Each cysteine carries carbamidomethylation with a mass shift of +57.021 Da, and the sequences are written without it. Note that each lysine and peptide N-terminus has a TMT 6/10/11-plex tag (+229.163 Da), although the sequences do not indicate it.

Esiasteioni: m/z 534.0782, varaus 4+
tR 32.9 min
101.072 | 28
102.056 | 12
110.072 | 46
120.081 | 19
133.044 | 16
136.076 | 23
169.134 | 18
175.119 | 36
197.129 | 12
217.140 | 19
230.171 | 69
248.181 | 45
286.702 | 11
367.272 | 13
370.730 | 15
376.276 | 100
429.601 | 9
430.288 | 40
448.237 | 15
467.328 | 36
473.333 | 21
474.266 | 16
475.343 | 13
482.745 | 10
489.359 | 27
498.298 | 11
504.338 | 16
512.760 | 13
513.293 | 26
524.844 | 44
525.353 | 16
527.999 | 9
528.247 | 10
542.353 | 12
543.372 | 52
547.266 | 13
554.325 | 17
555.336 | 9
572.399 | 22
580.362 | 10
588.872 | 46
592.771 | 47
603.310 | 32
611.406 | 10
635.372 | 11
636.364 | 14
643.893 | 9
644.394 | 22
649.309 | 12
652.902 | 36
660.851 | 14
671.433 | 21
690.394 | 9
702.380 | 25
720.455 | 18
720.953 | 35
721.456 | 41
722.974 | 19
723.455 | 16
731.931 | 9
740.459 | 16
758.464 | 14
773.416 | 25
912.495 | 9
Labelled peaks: 376.276 [y1+]; 367.272 [y2++]; 467.328 [y4++]; 524.844 [y5++]; 588.872 [y6++]; 652.902 [y7++]; 731.931 [y9++]; 430.288 [b2+]; 543.372 [b3+]; 671.433 [b4+]; 758.464 [b5+]; 580.362 [y6-NH3++]; 643.893 [y7-H2O++]; 644.394 [y7-NH3++]; 740.459 [b5-H2O+]; 101.072 [immonium Q]; 230.171 [intact tag]
Peptide matches: {"SIIQSAQQDSIKK": "almost certain"}
Modifications: only the fixed ones
Error: +3.0 ppm
Share of listed intensity explained: 39%
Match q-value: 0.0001
Observed mass: 2132.284 Da

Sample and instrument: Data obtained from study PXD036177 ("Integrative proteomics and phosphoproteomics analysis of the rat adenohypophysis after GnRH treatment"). Organism(s): Rattus norvegicus. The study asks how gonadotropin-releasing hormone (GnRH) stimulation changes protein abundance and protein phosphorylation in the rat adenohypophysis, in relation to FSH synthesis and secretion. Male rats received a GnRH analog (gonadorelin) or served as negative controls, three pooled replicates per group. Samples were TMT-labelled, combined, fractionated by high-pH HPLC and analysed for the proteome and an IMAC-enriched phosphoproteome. Recorded for this sample: material: adenohypophysis; multiplexed conditions: negative control and GnRH (gonadorelin) treated. Digestion: trypsin. Instrument: Q Exactive HF (fragmentation by HCD).